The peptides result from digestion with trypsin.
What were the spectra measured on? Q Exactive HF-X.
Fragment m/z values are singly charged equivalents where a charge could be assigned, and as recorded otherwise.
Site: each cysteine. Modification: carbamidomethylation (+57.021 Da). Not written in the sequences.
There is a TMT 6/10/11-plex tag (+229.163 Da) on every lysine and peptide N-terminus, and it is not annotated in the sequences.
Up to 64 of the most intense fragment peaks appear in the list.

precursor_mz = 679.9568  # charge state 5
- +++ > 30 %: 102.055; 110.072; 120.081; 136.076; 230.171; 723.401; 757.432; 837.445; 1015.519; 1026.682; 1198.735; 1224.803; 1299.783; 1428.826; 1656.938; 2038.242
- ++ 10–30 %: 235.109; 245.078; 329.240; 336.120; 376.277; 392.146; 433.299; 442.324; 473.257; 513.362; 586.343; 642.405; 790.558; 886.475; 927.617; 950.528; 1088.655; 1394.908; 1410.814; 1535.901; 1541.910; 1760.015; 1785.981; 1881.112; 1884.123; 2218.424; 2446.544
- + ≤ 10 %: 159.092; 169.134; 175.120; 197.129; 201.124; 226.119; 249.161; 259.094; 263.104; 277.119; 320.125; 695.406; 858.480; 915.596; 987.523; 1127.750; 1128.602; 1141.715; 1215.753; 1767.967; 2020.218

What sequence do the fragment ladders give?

Charge 5+ and m/z 679.9568 put the neutral mass of the precursor at 3394.748 Da.

The y-ion series, read from the C-terminus, with a start of 19.018 (water plus a proton):
y1 376.277: +357.259 = K(+229.16)
y2 433.299: +57.022 = G
y3 790.558: +357.259 = K(+229.16)
y4 927.617: +137.059 = H
y5 1026.682: +99.065 = V
y6 1141.715: +115.033 = D
y7 1198.735: +57.020 = G
y8 1299.783: +101.048 = T
y9 1428.826: +129.043 = E
y10 1541.910: +113.084 = L/I
y11 1656.938: +115.028 = D
y12 1785.981: +129.043 = E
Intact peptide (MH+) less the final y ion: 1609.77 = a stretch of undetermined residues

The b-ion series, read from the N-terminus, with a start of 1.007 (one proton):
b1 329.240: +328.233 = V with the terminal +229.16
b2 442.324: +113.084 = L/I
b3 513.362: +71.038 = A
b4 642.405: +129.043 = E
b5 757.432: +115.027 = D
b6 886.475: +129.043 = E
b7 1015.519: +129.044 = E
b8 1128.602: +113.083 = L/I

b 1128.602 plus y 1785.981 differs from the neutral mass plus two protons by 482.18 = a stretch of undetermined residues

From these steps alone: VLAEDEEL<482.18>EDLETGDVHKGK. L = Leu or Ile.

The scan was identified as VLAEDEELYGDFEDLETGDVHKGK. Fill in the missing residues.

Gap 482.18 -> YGDF (482.180)
The whole peptide comes to 3394.739 Da, against 3394.748 measured.

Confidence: 0.99
Fragment annotation: {"y1": 376.277, "y2": 433.299, "y3": 790.558, "y4": 927.617, "y5": 1026.682, "y6": 1141.715, "y7": 1198.735, "y8": 1299.783, "y9": 1428.826, "y10": 1541.910, "y11": 1656.938, "y12": 1785.981, "b1": 329.240, "b2": 442.324, "b3": 513.362, "b4": 642.405, "b5": 757.432, "b6": 886.475, "b7": 1015.519, "b8": 1128.602, "y9-H2O": 1410.814, "y12-H2O": 1767.967, "a6": 858.480, "a7": 987.523, "internal DF-CO": 235.109, "internal ED": 245.078, "internal EE": 259.094, "internal DF": 263.104, "internal FE": 277.119, "internal GDF": 320.125, "internal YGD": 336.120, "internal DFE": 392.146, "imm. E": 102.055, "imm. H": 110.072, "imm. F": 120.081, "imm. Y": 136.076, "tag ion": 230.171}